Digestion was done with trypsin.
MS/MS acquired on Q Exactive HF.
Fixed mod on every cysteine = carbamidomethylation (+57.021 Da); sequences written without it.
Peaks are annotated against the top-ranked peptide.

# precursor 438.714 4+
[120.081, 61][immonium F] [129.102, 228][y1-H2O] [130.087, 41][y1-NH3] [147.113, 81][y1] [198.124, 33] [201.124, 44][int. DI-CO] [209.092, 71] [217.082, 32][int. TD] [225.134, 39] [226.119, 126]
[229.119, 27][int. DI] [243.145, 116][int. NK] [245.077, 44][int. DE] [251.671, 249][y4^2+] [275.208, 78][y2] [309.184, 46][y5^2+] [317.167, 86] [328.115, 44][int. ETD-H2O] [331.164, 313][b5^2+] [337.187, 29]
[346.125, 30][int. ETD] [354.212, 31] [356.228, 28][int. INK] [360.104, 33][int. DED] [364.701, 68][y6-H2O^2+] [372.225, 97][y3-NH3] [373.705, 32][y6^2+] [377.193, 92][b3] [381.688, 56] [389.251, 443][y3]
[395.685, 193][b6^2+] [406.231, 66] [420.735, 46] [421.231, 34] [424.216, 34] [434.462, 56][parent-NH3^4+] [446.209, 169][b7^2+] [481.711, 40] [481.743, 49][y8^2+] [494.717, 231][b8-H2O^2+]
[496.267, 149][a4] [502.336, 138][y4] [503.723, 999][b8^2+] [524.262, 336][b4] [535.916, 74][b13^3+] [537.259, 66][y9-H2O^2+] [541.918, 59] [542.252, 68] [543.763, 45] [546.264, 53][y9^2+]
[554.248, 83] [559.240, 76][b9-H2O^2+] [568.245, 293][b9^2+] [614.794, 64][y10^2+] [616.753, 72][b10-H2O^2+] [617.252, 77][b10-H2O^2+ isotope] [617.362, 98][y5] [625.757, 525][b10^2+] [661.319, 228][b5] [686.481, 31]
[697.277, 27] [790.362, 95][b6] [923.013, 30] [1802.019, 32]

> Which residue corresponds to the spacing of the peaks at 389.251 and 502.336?
The difference is 113.085, which corresponds to leucine or isoleucine (L/I), residue mass 113.084.

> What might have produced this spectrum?
1. RGYFHETDEDINKK	high, 99%

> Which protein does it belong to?
Triosephosphate isomerase (tpiA, Q88YH4, Lactiplantibacillus plantarum), residues 99 to 112 (shared; other genes: 1).

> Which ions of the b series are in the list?
b3, b4, b5, b6, b7, b8, b9, b10 and b13.

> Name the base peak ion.
m/z: 503.723 | Ion: b8^2+ | Description: the first 8 residues (RGYFHETD), charge 2+